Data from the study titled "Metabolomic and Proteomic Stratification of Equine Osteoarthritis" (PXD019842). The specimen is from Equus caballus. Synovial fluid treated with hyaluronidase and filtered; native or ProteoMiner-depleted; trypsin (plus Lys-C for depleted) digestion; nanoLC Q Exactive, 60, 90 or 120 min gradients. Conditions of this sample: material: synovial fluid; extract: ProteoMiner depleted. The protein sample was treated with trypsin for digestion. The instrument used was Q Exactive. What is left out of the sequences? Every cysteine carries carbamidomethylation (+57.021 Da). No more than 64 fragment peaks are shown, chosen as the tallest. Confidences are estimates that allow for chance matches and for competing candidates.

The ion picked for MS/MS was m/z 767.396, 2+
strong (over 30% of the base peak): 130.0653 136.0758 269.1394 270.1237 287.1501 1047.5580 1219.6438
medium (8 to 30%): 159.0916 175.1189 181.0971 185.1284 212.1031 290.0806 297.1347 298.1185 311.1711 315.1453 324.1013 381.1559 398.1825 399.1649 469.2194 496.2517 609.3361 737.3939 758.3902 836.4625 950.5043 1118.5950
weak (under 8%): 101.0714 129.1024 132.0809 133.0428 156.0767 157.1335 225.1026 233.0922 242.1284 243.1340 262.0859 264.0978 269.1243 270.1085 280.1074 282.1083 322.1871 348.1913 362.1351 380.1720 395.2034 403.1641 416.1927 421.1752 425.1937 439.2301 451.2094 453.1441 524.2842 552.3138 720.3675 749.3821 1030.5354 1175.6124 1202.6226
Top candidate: QWTAPNVQLTGYR
Estimated confidence: 99%
Modifications: none
Chemical formula: C69H104N20O20
Bond coverage: 10 of 12
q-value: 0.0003
Protein match: Fibronectin (FN1, Q28377)
Protein positions: 1832-1844
Species: Equus caballus
Specificity: one end was not made by the enzyme
Order not shown by the fragments: Q1-W2, G11-Y12
Peak labels: 101.07 a1; 136.08 imm(Y); 159.09 imm(W); 175.12 y1; 212.10 PN internal; 287.15 a2; 297.13 b2-H2O; 298.12 b2-NH3; 311.17 PNV internal; 315.15 b2; 395.20 y3; 398.18 b3-H2O; 399.16 b3-NH3; 416.19 b3; 439.23 PNVQ internal; 469.22 b4-H2O; 496.25 y4; 524.28 y9(2+); 552.31 PNVQL internal; 609.34 y5; 720.37 y6-NH3; 737.39 y6; 758.39 precursor-H2O(2+); 836.46 y7; 950.50 y8; 1030.54 y9-NH3; 1047.56 y9; 1118.60 y10; 1202.62 y11-NH3; 1219.64 y11